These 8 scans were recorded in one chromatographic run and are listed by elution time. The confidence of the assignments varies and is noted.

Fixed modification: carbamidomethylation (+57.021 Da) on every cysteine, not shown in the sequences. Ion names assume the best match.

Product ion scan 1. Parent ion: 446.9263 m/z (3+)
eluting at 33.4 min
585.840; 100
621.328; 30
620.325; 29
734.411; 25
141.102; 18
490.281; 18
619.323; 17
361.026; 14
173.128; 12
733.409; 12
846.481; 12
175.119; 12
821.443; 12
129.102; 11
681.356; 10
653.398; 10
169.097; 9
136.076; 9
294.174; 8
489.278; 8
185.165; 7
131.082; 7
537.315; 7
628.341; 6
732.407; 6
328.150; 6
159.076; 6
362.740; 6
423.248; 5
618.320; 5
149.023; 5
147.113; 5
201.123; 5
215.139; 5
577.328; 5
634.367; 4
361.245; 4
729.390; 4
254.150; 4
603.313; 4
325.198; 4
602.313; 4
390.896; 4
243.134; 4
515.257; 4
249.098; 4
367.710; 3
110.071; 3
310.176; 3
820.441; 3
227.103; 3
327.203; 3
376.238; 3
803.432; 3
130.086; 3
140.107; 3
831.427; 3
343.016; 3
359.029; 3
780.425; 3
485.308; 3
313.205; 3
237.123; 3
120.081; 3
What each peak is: 175.119 (y1), 846.481 (y7), 537.315 (y9(2+)), 585.840 (y10(2+)), 390.896 (y10(3+)), 634.367 (y11(2+)), 423.248 (y11(3+)), 169.097 (b2), 732.407 (y6-17), 577.328 (y10-17(2+)), 141.102 (a2), 325.198 (internal-PAR), 136.076 (immonium Y)
Putative IDs:
* APPARPVK[+56.0262]GAYR: outside chance
Observed mass: 1337.757 Da

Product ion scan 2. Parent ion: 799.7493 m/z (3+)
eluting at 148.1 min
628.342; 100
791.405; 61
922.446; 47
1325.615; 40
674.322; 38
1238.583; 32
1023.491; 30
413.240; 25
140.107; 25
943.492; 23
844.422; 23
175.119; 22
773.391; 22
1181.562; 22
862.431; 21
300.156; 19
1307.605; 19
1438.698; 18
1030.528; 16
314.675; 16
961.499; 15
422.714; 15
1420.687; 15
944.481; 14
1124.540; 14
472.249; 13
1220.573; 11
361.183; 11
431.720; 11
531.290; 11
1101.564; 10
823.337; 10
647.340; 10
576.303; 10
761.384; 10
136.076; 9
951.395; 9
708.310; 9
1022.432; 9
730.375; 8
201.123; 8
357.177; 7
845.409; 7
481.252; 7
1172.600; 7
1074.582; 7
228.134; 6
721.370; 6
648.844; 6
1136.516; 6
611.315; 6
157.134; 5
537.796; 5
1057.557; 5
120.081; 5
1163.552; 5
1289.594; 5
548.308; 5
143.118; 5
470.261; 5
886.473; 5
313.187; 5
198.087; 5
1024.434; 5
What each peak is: 175.119 (y1), 674.322 (y6), 773.391 (y7), 886.473 (y8), 943.492 (y9), 472.249 (y9(2+)), 1030.528 (y10), 1101.564 (y11), 1172.600 (y12), 228.134 (b3), 648.844 (b13(2+)), 143.118 (a2)
Putative IDs:
* GLGLDESGLAK[+56.0262]QAASGLVGQENAR: outside chance
Observed mass: 2396.226 Da

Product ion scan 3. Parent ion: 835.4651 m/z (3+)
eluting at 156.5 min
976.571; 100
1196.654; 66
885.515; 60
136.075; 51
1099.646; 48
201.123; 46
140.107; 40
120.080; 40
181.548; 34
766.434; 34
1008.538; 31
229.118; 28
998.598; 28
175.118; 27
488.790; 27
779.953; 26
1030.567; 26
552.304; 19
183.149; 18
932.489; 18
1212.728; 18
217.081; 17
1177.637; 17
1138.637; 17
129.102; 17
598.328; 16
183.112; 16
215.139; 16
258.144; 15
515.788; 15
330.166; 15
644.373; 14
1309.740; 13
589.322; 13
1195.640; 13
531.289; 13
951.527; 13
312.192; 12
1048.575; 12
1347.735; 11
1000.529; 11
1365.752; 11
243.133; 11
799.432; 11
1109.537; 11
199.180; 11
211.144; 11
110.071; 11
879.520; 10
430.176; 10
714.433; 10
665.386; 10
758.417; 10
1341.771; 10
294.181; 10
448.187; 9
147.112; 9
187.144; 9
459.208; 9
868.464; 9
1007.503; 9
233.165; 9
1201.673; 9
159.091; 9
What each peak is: 147.112 (y1), 552.304 (y4), 665.386 (y5), 766.434 (y6), 879.520 (y7), 976.571 (y8), 488.790 (y8(2+)), 1196.654 (y10), 1309.740 (y11), 1138.637 (y18(2+)), 229.118 (b2), 1048.575 (b8), 1195.640 (b9), 598.328 (b9(2+)), 1365.752 (b11), 129.102 (y1-18), 258.144 (y2-18), 1030.567 (b8-18), 515.788 (b8-18(2+)), 1177.637 (b9-18), 589.322 (b9-18(2+)), 1347.735 (b11-18), 201.123 (a2), 183.149 (internal-PI-28), 187.144 (internal-IT-28), 211.144 (internal-PI), 215.139 (internal-IT), 243.133 (internal-LE), 294.181 (internal-PIT-18), 312.192 (internal-PIT), 110.071 (immonium H), 120.080 (immonium F), 136.075 (immonium Y)
Putative IDs:
* EVVK[+56.0262]K[+56.0262]HSQFIGYPITLYLEK: probable
Monoisotopic mass: 2503.3726 Da | Cleavages seen: 11 of 19 | Observed mass: 2503.373 Da | Order not shown by the fragments: E1-V2, V3-Q8, Y17-E19

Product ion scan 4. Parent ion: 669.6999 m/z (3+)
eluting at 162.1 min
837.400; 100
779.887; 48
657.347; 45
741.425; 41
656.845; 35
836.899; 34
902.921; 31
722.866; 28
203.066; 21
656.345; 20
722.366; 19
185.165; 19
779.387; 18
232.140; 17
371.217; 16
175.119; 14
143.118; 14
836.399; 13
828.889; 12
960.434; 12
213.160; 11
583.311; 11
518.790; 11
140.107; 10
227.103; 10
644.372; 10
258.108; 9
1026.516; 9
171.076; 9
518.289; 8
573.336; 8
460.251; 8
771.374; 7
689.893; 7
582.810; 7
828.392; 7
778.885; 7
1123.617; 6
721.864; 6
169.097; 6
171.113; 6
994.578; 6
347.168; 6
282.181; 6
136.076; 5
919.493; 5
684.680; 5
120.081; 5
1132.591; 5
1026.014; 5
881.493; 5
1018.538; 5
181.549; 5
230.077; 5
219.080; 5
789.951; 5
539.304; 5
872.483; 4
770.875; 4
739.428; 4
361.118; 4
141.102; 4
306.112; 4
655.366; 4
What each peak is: 175.119 (y1), 539.304 (y4), 881.493 (y7), 994.578 (y8), 1123.617 (y9), 689.893 (y11(2+)), 739.428 (y12(2+)), 789.951 (y13(2+)), 171.113 (b2), 143.118 (a2)
Putative IDs:
* GLEETVAK[+56.0262]ELQTLHNLR: uncertain
Observed mass: 2006.078 Da

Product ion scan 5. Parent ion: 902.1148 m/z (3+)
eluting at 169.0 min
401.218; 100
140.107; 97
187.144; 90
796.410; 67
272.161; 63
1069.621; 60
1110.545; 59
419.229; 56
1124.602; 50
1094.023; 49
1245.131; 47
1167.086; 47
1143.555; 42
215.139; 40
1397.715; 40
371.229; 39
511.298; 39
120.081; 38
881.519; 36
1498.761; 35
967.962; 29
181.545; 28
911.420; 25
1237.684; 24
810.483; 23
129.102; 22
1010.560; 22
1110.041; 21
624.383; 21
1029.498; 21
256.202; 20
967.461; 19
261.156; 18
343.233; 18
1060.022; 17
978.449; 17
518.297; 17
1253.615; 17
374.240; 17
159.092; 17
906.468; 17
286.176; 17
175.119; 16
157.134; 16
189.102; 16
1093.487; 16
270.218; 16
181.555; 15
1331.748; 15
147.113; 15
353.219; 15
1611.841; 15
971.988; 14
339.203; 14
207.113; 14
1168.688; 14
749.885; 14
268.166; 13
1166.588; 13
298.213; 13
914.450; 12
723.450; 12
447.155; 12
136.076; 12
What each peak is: 147.113 (y1), 374.240 (y3), 511.298 (y4), 624.383 (y5), 723.450 (y6), 810.483 (y7), 881.519 (y8), 1010.560 (y9), 1124.602 (y10), 1237.684 (y11), 1397.715 (y12), 1498.761 (y13), 749.885 (y13(2+)), 1611.841 (y14), 906.468 (y16(2+)), 971.988 (y17(2+)), 1029.498 (y18(2+)), 1094.023 (y19(2+)), 1143.555 (y20(2+)), 419.229 (b3), 518.297 (b4), 1093.487 (b9), 129.102 (y1-18), 401.218 (b3-18), 207.113 (a2), 187.144 (internal-LT-28), 215.139 (internal-LT), 272.161 (internal-SK[+56.0262]), 353.219 (internal-SK[+56.0262]V-18), 371.229 (internal-SK[+56.0262]V), 447.155 (internal-EDMA), 120.081 (immonium F)
Putative IDs:
* FSK[+56.0262]VEDMAELTCLNEASVLHNLK: probable
Monoisotopic mass: 2703.3248 Da | Cleavages seen: 18 of 22 | Observed mass: 2703.323 Da | Order not shown by the fragments: F1-K3, A8-E9, N21-L22

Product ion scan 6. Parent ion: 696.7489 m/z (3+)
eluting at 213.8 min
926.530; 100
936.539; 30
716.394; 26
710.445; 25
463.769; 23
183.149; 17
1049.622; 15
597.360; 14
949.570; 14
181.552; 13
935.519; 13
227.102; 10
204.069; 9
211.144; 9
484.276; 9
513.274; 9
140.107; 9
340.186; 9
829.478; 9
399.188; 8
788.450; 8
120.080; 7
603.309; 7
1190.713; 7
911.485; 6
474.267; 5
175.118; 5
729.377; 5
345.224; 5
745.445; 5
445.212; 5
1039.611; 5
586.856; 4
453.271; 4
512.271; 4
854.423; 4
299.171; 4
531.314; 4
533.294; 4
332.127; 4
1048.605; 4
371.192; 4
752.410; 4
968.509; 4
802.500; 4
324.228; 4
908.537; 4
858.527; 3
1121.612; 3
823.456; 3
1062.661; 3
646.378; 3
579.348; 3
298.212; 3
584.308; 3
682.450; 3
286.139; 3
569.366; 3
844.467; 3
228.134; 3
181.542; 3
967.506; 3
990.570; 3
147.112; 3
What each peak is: 175.118 (y1), 345.224 (y3), 474.267 (y4), 603.309 (y5), 716.394 (y6), 829.478 (y7), 926.530 (y8), 463.769 (y8(2+)), 1039.611 (y9), 484.276 (b4), 597.360 (b5), 710.445 (b6), 936.539 (b8), 1049.622 (b9), 579.348 (b5-18), 569.366 (a5), 682.450 (a6), 183.149 (internal-LP-28), 211.144 (internal-LP), 227.102 (internal-PE), 298.212 (internal-K[+56.0262]I), 324.228 (internal-ILP), 340.186 (internal-LPE), 371.192 (internal-GEK[+56.0262]), 453.271 (internal-ILPE)
Putative IDs:
* LGEK[+56.0262]ILPEIIPILEEGLR: favoured
Observed mass: 2087.225 Da

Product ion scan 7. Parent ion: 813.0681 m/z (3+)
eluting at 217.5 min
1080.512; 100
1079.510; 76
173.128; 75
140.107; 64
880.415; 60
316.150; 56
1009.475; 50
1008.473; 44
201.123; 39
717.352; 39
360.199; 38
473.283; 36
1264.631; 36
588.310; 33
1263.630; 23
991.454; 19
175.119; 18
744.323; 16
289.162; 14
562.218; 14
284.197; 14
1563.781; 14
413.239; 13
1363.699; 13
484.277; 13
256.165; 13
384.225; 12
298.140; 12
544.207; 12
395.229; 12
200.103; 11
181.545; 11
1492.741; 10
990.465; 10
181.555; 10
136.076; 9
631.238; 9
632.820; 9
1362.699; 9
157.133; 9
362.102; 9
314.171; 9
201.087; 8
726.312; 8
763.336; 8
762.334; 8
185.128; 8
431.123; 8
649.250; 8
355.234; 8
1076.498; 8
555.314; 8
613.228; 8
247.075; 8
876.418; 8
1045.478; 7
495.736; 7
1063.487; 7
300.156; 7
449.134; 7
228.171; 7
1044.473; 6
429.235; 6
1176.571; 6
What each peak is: 175.119 (y1), 289.162 (y2), 360.199 (y3), 473.283 (y4), 588.310 (y5), 717.352 (y6), 880.415 (y7), 1008.473 (y8), 1079.510 (y9), 1263.630 (y10), 1362.699 (y11), 201.123 (b2), 316.150 (b3), 562.218 (b5), 649.250 (b6), 762.334 (b7), 990.465 (y8-18), 991.454 (y8-17), 495.736 (y8-18(2+)), 298.140 (b3-18), 544.207 (b5-18), 631.238 (b6-18), 744.323 (b7-18), 173.128 (a2), 157.133 (internal-IA-28), 185.128 (internal-IA), 200.103 (internal-AQ), 201.087 (internal-AE), 228.171 (internal-K[+56.0262]A-28), 247.075 (internal-DM), 256.165 (internal-K[+56.0262]A), 284.197 (internal-VK[+56.0262]), 300.156 (internal-AEV), 314.171 (internal-IAE), 355.234 (internal-VK[+56.0262]A), 362.102 (internal-DMD), 384.225 (internal-K[+56.0262]AQ), 395.229 (internal-EVK[+56.0262]-18), 413.239 (internal-EVK[+56.0262]), 429.235 (internal-DSII), 449.134 (internal-DMDS), 484.277 (internal-AEVK[+56.0262]), 136.076 (immonium Y), 1009.475 (y8 M+1), 1080.512 (y9 M+1), 1363.699 (y11 M+1)
Putative IDs:
* SLDMDSIIAEVK[+56.0262]AQYEDIANR: probable
Monoisotopic mass: 2436.1843 Da | Cleavages seen: 16 of 20 | Observed mass: 2436.182 Da | Order not shown by the fragments: S1-L2, M4-D5, I8-E10

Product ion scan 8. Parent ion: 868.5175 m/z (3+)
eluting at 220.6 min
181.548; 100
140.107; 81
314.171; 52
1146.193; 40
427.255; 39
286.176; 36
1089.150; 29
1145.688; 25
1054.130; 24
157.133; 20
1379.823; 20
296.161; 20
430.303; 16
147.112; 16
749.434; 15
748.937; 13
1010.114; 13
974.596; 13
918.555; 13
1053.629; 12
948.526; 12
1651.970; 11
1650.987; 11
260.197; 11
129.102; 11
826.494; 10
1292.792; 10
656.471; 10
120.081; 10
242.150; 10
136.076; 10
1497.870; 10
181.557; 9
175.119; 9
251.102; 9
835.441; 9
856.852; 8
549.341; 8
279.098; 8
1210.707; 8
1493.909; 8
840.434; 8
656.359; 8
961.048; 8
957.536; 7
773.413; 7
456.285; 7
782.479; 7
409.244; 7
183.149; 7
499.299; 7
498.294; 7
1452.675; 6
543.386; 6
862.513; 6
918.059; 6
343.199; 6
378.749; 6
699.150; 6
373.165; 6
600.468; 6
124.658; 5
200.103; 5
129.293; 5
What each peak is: 147.112 (y1), 260.197 (y2), 430.303 (y4), 543.386 (y5), 656.471 (y6), 1292.792 (y12), 1379.823 (y13), 782.479 (y15(2+)), 1650.987 (y16), 918.059 (y17(2+)), 974.596 (y18(2+)), 1010.114 (y19(2+)), 1053.629 (y20(2+)), 1089.150 (y21(2+)), 1145.688 (y22(2+)), 314.171 (b2), 427.255 (b3), 498.294 (b4), 656.359 (b6), 129.102 (y1-18), 296.161 (b2-18), 409.244 (b3-18), 157.133 (a1), 286.176 (a2), 862.513 (precursor-18(3+)), 343.199 (internal-K[+56.0262]SA), 456.285 (internal-SALK[+56.0262]), 918.555 (y17(2+) M+1), 1054.130 (y20(2+) M+1), 1146.193 (y22(2+) M+1)
Putative IDs:
* K[+56.0262]ELASALK[+56.0262]SALSGHLETVILGLLK: probable
Monoisotopic mass: 2602.5309 Da | Cleavages seen: 15 of 23 | Observed mass: 2602.531 Da | Order not shown by the fragments: K1-E2, A10-L11, G13-V18, G21-L22

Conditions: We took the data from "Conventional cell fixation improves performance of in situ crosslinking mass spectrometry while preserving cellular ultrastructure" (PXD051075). Species in the dataset: Escherichia coli and Homo sapiens. Live, formaldehyde-fixed or fixed+permeabilized A549 cells labeled with 1 mM NHS ester for 30 min, Tris-quenched, formaldehyde reversed by boiling, SP3 cleanup, trypsin digest, C18 ZipTip; nanoLC C18 50 cm, Orbitrap Eclipse DDA stepped HCD. Sample details: strain: A549; material: cells; treatment: 4% formaldehyde fixation; dose: 1 mM labeling reagent; time: 30 min labeling; medium: Ham's F-12K with 10% FBS. The peptides result from digestion with trypsin. Setup: Orbitrap Eclipse, HCD.